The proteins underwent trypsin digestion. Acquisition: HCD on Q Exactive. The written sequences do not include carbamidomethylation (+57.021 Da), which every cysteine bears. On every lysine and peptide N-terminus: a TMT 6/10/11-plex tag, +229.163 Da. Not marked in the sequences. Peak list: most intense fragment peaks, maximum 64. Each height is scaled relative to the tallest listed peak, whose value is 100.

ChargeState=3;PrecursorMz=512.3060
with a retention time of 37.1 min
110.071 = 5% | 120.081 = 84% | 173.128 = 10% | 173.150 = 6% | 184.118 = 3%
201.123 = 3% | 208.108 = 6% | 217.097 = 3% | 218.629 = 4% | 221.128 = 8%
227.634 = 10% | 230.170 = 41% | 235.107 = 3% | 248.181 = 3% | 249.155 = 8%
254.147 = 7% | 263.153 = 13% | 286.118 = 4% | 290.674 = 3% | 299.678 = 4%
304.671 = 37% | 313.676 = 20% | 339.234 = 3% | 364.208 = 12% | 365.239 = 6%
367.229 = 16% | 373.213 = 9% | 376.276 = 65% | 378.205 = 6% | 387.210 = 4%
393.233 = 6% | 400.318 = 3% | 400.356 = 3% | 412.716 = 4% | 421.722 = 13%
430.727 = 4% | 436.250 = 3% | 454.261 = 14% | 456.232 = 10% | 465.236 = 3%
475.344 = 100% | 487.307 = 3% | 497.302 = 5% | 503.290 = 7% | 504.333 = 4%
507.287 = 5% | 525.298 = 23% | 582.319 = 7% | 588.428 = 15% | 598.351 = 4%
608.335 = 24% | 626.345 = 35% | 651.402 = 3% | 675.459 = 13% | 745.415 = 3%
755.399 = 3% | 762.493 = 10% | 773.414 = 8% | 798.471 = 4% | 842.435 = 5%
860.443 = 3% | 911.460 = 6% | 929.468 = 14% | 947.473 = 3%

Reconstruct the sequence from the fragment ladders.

A precursor at m/z 512.3060 with charge 3+ means a neutral mass of 1533.896 Da.

Start at 19.018 (water plus a proton) and follow the y series from the C-terminus:
y1 376.276: +357.258 = K(+229.16)
y2 475.344: +99.068 = V
y3 588.428: +113.084 = L/I
y4 675.459: +87.031 = S
y5 762.493: +87.034 = S
Step from the last y ion to MH+: 772.41 = a stretch that the mass alone does not identify

Start at 1.007 (a proton) and follow the b series from the N-terminus:
b1 367.229: +366.222 = H with the terminal +229.16
b2 454.261: +87.032 = S
b3 525.298: +71.037 = A
b4 626.345: +101.047 = T
b5 773.414: +147.069 = F
b6 860.443: +87.029 = S
b7 947.473: +87.030 = S
Gap between the last b ion and the whole peptide (MH+, less water): 569.42 = a stretch that the mass alone does not identify

The peptide comes out as HSATFSSIVK, calculated mass 1533.892 Da. Telling L from I takes more than these masses.

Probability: 99%
What each peak is:
mz,ion
110.071,imm H
120.081,imm F
173.128,int SI-CO
184.118,b1++
201.123,int SI
217.097,int FS-H2O
218.629,b2-H2O++
227.634,b2++
230.170,cleaved tag
235.107,int FS
254.147,b3-H2O++
263.153,b3++
304.671,b4-H2O++
313.676,b4++
339.234,a1+
367.229,b1+
376.276,y1+
378.205,b5-H2O++
387.210,b5++
421.722,b6-H2O++
430.727,b6++
436.250,b2-H2O+
454.261,b2+
465.236,b7-H2O++
475.344,y2+
497.302,a3+
507.287,b3-H2O+
525.298,b3+
588.428,y3+
598.351,a4+
608.335,b4-H2O+
626.345,b4+
675.459,y4+
745.415,a5+
755.399,b5-H2O+
762.493,y5+
773.414,b5+
842.435,b6-H2O+
860.443,b6+
929.468,b7-H2O+
947.473,b7+